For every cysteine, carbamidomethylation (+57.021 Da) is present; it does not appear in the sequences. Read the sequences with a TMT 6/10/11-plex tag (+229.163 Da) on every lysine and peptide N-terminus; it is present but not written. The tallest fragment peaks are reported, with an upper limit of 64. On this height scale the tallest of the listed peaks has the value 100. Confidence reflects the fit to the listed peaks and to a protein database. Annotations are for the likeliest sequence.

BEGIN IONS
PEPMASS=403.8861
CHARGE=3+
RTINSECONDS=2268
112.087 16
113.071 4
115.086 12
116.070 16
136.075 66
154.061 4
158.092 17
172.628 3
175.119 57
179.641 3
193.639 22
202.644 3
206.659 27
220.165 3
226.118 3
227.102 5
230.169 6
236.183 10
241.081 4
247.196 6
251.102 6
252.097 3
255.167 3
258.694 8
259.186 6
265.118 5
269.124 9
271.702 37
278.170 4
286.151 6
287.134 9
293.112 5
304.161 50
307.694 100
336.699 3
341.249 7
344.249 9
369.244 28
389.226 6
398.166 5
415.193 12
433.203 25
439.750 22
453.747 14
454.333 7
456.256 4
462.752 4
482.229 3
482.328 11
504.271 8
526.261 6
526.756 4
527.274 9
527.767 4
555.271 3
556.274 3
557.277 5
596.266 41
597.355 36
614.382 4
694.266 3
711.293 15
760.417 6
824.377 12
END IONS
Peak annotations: [(175.119, "y1"), (304.161, "y2"), (433.203, "y3"), (596.266, "y4"), (711.293, "y5"), (824.377, "y6"), (193.639, "b1++"), (614.382, "b3"), (307.694, "b3++"), (389.226, "b4++"), (453.747, "b5++"), (158.092, "y1-NH3"), (286.151, "y2-H2O"), (287.134, "y2-NH3"), (415.193, "y3-H2O"), (694.266, "y5-NH3"), (482.328, "b2-NH3"), (597.355, "b3-NH3"), (760.417, "b4-NH3"), (265.118, "YE-CO internal"), (293.112, "YE internal"), (112.087, "immonium R-NH3"), (136.075, "immonium Y"), (230.169, "intact tag")]
Peptide call: RLDYEER
Confidence: high, 99%
Alternative assignments: -
Modifications: only the fixed ones | Monoisotopic mass: 1208.6352 Da | Explained intensity: 64% | Bond coverage: 6 of 6 | Species: Drosophila melanogaster | Measured neutral mass: 1208.636 Da | Order taken from the database: none

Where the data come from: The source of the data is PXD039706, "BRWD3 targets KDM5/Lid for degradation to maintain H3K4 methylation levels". Sample origin: Drosophila melanogaster. Recorded for this sample: material: embryos; time: 18-24 h after egg laying; extract: anti-HA immunoprecipitation; mixed conditions: BRWD3-HA IP and Oregon-R control IP, 3 replicates each. Digestion: trypsin. Fragment spectra were generated by HCD and measured on Orbitrap Fusion.